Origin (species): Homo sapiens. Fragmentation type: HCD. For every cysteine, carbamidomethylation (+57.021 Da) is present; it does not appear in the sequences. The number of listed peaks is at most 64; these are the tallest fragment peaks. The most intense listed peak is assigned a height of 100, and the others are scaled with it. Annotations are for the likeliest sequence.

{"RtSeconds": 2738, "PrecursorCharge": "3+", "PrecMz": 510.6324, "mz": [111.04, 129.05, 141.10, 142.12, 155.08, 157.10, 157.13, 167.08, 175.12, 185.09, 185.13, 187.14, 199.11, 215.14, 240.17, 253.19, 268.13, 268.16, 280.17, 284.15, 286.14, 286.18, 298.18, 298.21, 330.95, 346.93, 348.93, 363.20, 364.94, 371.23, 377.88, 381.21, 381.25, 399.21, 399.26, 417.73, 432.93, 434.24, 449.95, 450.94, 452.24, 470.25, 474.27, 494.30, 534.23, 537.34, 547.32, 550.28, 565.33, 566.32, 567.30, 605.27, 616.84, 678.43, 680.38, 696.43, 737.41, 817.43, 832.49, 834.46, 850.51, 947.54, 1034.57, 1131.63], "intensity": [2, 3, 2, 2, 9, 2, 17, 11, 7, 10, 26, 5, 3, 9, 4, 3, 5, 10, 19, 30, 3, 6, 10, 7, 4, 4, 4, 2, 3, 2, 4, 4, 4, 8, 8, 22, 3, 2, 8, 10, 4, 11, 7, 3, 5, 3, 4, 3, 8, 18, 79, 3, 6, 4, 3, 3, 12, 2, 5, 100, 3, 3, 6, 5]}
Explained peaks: 175.12 (y1); 399.21 (y3); 470.25 (y4); 567.30 (y5); 284.15 (y5^2); 680.38 (y6); 737.41 (y7); 834.46 (y8); 417.73 (y8^2); 947.54 (y9); 474.27 (y9^2); 1034.57 (y10); 1131.63 (y11); 566.32 (y11^2); 616.84 (y12^2); 185.13 (b2); 298.21 (b3); 399.26 (b4); 696.43 (b7); 850.51 (b9); 550.28 (y5-NH3); 817.43 (y8-NH3); 565.33 (b6-H2O); 832.49 (b9-H2O); 157.13 (a2); 155.08 (internal PG); 157.10 (internal PS-CO); 167.08 (internal PS-H2O); 185.09 (internal PS); 187.14 (internal LT-CO); 199.11 (internal TP); 215.14 (internal LT); 268.13 (internal TPS-H2O); 268.16 (internal LPG); 280.17 (internal PSL-H2O); 286.14 (internal TPS); 286.18 (internal ALT); 298.18 (internal PSL)
Peptide: LALTPSLPGLPASHR
Probability: 99%
Modifications: none
Precursor error: +1.8 ppm
Protein: Ventral anterior homeobox 2 (VAX2, Q9UIW0)
Position in protein: 201-215
Observed mass: 1528.875 Da
Order not shown by the fragments: L1-A2, S13-H14